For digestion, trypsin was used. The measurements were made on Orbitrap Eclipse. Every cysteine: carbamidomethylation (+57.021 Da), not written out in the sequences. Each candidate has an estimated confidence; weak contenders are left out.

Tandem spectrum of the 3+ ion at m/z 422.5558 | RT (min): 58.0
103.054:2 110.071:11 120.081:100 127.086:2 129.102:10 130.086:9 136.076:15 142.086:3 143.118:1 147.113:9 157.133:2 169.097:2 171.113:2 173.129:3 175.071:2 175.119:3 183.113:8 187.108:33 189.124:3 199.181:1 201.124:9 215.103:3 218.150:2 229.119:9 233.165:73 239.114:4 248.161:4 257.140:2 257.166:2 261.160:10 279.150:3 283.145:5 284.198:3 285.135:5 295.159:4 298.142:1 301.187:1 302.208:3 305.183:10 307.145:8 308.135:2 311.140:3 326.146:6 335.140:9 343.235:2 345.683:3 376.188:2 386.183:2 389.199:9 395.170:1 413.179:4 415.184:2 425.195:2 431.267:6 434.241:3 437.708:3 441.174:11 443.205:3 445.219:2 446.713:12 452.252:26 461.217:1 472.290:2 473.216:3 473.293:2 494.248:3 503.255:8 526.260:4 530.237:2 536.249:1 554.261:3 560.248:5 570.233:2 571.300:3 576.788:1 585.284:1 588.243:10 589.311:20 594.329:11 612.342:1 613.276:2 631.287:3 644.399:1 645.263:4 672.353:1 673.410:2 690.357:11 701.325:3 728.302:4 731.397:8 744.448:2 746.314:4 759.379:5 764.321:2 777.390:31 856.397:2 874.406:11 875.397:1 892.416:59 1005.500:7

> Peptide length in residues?
A total of 11 residues.

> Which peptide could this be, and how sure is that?
LFLDSTHFGTK
Probability: 0.99

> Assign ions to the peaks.
147.11	y1+
248.16	y2+
305.18	y3+
452.25	y4+
589.31	y5+
295.16	y5++
690.36	y6+
345.68	y6++
777.39	y7+
389.20	y7++
892.42	y8+
446.71	y8++
298.14	y8+++
1005.50	y9+
503.26	y9++
576.79	y10++
261.16	b2+
129.10	y1-H2O+
130.09	y1-NH3+
434.24	y4-H2O+
571.30	y5-H2O+
672.35	y6-H2O+
759.38	y7-H2O+
874.41	y8-H2O+
875.40	y8-NH3+
437.71	y8-H2O++
494.25	y9-H2O++
233.17	a2+
201.12	internal LD-CO
229.12	internal LD
239.11	internal TH
257.14	internal HF-CO
285.14	internal HF
308.14	internal STH-H2O
326.15	internal STH
376.19	internal FLD
386.18	internal THF
441.17	internal DSTH
443.21	internal THFG
473.22	internal STHF
110.07	immonium H
120.08	immonium F